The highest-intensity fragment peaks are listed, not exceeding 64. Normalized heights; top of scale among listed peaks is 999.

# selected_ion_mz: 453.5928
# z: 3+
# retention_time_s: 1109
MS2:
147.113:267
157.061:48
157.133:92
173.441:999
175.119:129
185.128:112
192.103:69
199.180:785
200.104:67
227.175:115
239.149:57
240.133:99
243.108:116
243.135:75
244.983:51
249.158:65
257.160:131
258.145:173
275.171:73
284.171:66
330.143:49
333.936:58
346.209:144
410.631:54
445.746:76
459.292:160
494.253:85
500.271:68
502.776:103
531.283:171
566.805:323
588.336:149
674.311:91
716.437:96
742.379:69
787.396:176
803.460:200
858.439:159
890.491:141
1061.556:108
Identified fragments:
* 147.113 = y1
* 157.133 = internal IA-CO
* 185.128 = internal IA
* 199.180 = a2
* 200.104 = internal AQ
* 227.175 = b2
* 243.108 = internal AGN
* 243.135 = internal EL
* 257.160 = y2-H2O
* 258.145 = y2-NH3
* 275.171 = y2
* 330.143 = internal AGNS
* 346.209 = y3
* 445.746 = y8++
* 459.292 = y4
* 494.253 = y9-NH3++
* 502.776 = y9++
* 531.283 = y10++
* 566.805 = y11++
* 588.336 = y5
* 716.437 = y6
* 803.460 = y7
* 890.491 = y8
* 1061.556 = y10
ID: IIAGNSSKELAQK (secure)
PTMs: none
Calculated mass: 1357.7565 Da
Bonds covered: 11 of 12
Protein's organism: Clostridioides difficile
Neutral mass: 1357.757 Da
Residues whose order the peaks leave open: none

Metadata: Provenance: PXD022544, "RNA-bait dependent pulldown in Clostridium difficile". The sample was obtained from Clostridioides difficile 630. Experimental condition: strain: 630; material: cell lysate; extract: RNA-bait pull-down eluate (streptavidin beads). The proteins were cleaved with trypsin. The instrument was Orbitrap Fusion, and the fragmentation method was HCD.